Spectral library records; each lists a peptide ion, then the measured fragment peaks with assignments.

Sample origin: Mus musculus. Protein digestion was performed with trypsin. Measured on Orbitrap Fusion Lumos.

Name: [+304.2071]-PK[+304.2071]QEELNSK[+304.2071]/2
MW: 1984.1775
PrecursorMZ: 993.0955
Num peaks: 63
114.637 22
149.200 32
149.209 54
149.227 51
169.283 34
171.292 26
171.345 27
173.149 42
178.299 36
217.779 31
230.169 410
232.176 78
233.179 205
301.318 35
305.213 327 whole tag
361.218 36
388.286 137
451.318 215 y1
493.362 35
538.351 245 y2
652.392 181 y3
667.401 39 b6++
724.423 46 b7++
765.476 176 y4
791.460 43
806.571 74 a2
834.566 251 b2
878.514 57
894.518 122 y5
916.499 40
929.476 64
962.625 230 b3
975.577 50
996.820 43
1005.546 51 y6-H2O
1023.561 117 y6
1091.666 213 b4
1151.616 124 y7
1173.663 67
1192.712 85 a5
1220.708 329 b5
1288.686 44
1305.800 49 a6
1333.790 231 b6
1447.833 200 b7
1516.861 52 b8-H2O
1520.836 94
1524.844 79
1534.871 66 b8
1552.875 99
1584.899 50
1600.890 51
1662.915 52
1672.937 52
1674.944 85
1680.966 319
1738.003 57
1753.000 125
1756.008 178
1807.015 99
1824.040 411
1825.040 999
1967.169 130
Reliability: very strong, 99%

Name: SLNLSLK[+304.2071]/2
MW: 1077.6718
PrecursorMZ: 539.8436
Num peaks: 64
110.071 113
120.080 16
136.075 15
155.118 35
173.128 479 a2
178.304 14
183.112 60 b2-H2O
200.139 276 int LN-CO
211.107 28
215.139 14
225.123 16
228.134 219 int LN
230.170 85
232.177 17
252.134 14
256.129 25
269.185 16
270.144 53
280.129 31
287.171 28 a3
288.203 42
296.197 24
297.155 107 b3-H2O
305.214 92 whole tag
315.166 399 b3
323.224 84
324.191 15
338.182 82
357.176 22
365.218 31
367.161 36
383.228 47
384.187 21
388.287 48
393.212 21
400.255 30 a4
406.261 13
410.239 20 b4-H2O
411.222 16 b4-NH3
418.298 19
428.250 45 b4
450.317 17
451.319 866 y1
452.249 19
453.285 57
461.304 14
462.233 25
480.244 22
497.270 39 b5-H2O
512.322 26
515.280 16 b5
554.303 15
564.403 557 y2
633.424 48 y3-H2O
636.357 23
651.434 999 y3
661.417 19
746.509 18 y4-H2O
764.518 172 y4
774.502 42
841.416 18
861.533 41 y5-NH3
866.459 25
878.559 63 y5
Reliability: very strong, 99%

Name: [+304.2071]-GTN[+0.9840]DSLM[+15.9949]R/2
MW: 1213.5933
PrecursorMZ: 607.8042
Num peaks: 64
110.071 17
112.087 16 immonium R-NH3
158.092 19 y1-NH3
175.118 134 y1
178.301 16
230.169 63
232.140 55
232.176 14
241.129 39
258.156 17 y2-CH4SO
259.091 14
272.171 38
284.159 14
289.161 15
305.213 52 whole tag
323.224 27
347.168 15
362.235 28 b1
371.240 13 y3-CH4SO
376.252 17
403.160 14
426.220 29
451.319 64
458.271 270 y4-CH4SO
463.283 28 b2
481.293 22
522.269 74 y4
550.313 17 a3
553.790 16
556.273 14
566.797 23
573.297 291 y5-CH4SO
578.309 114 b3
579.378 14
598.799 21 precursor-H2O++
637.294 57 y5
642.319 21
670.316 23
688.324 62 y6-CH4SO
693.335 148 b4
695.319 41
752.369 24 a5
762.355 22 b5-H2O
780.366 74 b5
804.441 13
846.394 13
865.455 37 a6
893.450 50 b6
920.386 13
921.435 25
950.469 13
972.445 22
976.471 35
989.465 97
994.479 219
1019.466 21
1022.469 15 b7-H2O
1037.511 22
1051.510 17
1054.463 30
1054.585 54
1058.474 40
1080.520 48
1150.599 999
Reliability: very strong, 99%

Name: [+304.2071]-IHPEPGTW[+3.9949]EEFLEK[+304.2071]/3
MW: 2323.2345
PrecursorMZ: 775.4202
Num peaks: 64
110.071 96 immonium H
120.080 91 immonium F
146.059 73
155.081 77 int PG
174.054 101
199.107 53 int PE-CO
213.086 65
227.102 102 int PE
228.134 31
230.170 121
233.180 69
235.118 61 int HP
238.118 69
255.145 65
273.155 135
285.086 39
292.129 57 int TW[+3.9949]
305.214 181 whole tag
320.123 37 int W[+3.9949]E
324.155 27 int PEP
346.150 48 int HPE-H2O
364.161 55 int HPE
388.287 57
390.303 175 a1
418.298 640 b1
428.192 50
438.161 79
446.203 150 int PGTW[+3.9949]
449.166 28 int W[+3.9949]EE
451.319 556 y1
518.795 32 b7++
527.362 221 a2
555.357 999 b2
557.235 42
562.351 82 y2-H2O
575.246 86 int PGTW[+3.9949]E
580.362 492 y2
669.845 33
693.446 364 y3
704.288 105 int PGTW[+3.9949]EE
725.908 49
742.871 57 b10++
753.457 281 a4
781.452 200 b4
840.515 237 y4
851.359 52
930.388 28
935.526 71 b6
951.548 29 y5-H2O
969.557 115 y5
1018.563 86 b7-H2O
1053.603 109
1080.590 28 y6-H2O
1093.486 30
1098.598 74 y6
1208.638 40 b8-H2O
1226.652 43 b8
1289.674 39
1355.691 69 b9
1485.737 149
1485.893 55
1543.804 27 y10
1561.898 537
1632.801 31
Reliability: strong, 90%

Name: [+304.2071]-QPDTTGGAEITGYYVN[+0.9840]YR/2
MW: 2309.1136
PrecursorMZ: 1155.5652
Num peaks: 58
115.086 10
136.075 28 immonium Y
149.197 14
149.209 21
149.221 12
158.092 18 y1-NH3
175.118 81 y1
206.092 20
230.169 42
233.181 18
248.192 17
305.213 62 whole tag
321.154 47 y2-NH3
322.240 31
338.181 999 y2
343.207 46
388.285 12
404.279 17
405.277 109 a1
407.203 17
432.270 14
433.272 440 b1
436.178 19 y3-NH3
453.207 81 y3
524.231 12
552.272 12 y4
645.351 67 b3
677.376 19
729.297 22
746.404 30 b4
829.438 14 b5-H2O
842.383 14
847.444 21 b5
960.845 13
1032.984 13
1036.468 14 y8
1060.601 173
1092.574 81
1109.578 67
1110.585 193
1120.576 43
1138.588 468
1150.551 18
1161.569 33 b9
1248.731 14
1279.600 18
1350.633 15
1407.664 16
1408.635 14
1463.670 14 y13
1537.751 14
1541.676 31
1565.735 23
1665.758 21 y15
1666.771 73
1878.849 147
1918.237 13
1973.933 43
Reliability: very strong, 99%

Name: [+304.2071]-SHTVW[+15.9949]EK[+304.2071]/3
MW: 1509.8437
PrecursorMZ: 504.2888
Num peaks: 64
110.071 216 immonium H
158.059 25
173.128 51
175.086 269
175.118 34
230.169 131
232.177 28
241.014 48
242.152 42
256.150 51 b2-H2O++
272.138 37
274.154 32
285.122 40
286.662 36
292.175 27
304.128 49 int W[+15.9949]E-CO
305.213 193 whole tag
306.695 26
323.223 53
329.203 66
332.122 42 int W[+15.9949]E
337.186 40
348.255 28
364.251 30 a1
376.251 101
388.286 119
391.721 75 y3++
392.245 207 b1
429.730 25
433.271 32
451.318 918 y1
476.313 54
490.332 44
501.309 461 a2
511.295 47 b2-H2O
515.804 35
529.303 858 b2
562.350 112 y2-H2O
579.353 33
580.360 697 y2
584.345 331
586.324 95
598.387 51
602.356 239 a3
612.340 999 b3-H2O
630.350 873 b3
654.351 39
683.413 337
693.445 33
701.424 149 a4
711.408 181 b4-H2O
729.418 119 b4
750.444 219
764.423 579 y3-H2O
782.433 541 y3
881.502 107 y4
913.479 38 b5-H2O
931.492 78 b5
982.553 31 y5
1007.607 185
1093.619 26
1349.719 25
1354.721 46
1492.834 29
Reliability: strong, 90%